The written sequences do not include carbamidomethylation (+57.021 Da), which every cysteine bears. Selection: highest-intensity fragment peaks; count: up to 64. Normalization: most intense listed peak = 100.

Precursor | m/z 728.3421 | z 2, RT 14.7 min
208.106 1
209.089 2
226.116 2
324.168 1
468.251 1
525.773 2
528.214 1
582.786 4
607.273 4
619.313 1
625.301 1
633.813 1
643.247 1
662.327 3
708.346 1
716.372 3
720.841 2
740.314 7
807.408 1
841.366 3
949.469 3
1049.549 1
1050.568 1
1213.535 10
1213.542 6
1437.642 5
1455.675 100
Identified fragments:
226.116	b2-NH3
468.251	b4
582.786	b10++
607.273	y11++
662.327	y12-H2O++
708.346	int PQFTPH
716.372	b6
740.314	y7
841.366	y8
1049.549	b9
1213.542	y11
1455.675	parent
Top hit: NKPQFTPHVDTGD
Posterior probability: 99%
PTMs: none
Elemental formula: C63H94N18O22
Calculated monoisotopic mass: 1454.6790 Da
Matched intensity: 80%
Neutral mass: 1454.670 Da

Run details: The sample was digested using trypsin.